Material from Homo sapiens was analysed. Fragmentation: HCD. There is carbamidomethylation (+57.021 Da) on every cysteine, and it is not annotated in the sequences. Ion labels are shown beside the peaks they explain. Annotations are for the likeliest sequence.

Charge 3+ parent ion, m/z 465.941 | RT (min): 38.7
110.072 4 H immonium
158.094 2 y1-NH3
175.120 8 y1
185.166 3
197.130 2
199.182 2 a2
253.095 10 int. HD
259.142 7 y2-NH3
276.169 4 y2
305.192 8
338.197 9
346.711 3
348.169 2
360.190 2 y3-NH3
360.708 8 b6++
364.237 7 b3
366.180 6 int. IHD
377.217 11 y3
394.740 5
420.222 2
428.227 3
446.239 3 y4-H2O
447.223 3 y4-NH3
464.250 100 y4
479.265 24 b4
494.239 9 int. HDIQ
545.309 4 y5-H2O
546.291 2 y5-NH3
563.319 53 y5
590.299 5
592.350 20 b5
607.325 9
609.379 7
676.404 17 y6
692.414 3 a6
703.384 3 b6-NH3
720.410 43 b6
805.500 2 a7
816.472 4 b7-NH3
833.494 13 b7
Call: LIHDIQIVSTTR
Match confidence: 0.99
Next best: nothing close
Molecular formula: C61H106N18O19; Calculated monoisotopic mass: 1394.7882 Da; Matched intensity: 87%; Bond coverage: 9 of 11; Protein: Nuclear pore membrane glycoprotein 210 (NUP210, Q8TEM1); Stretches of unproven order: L1-H3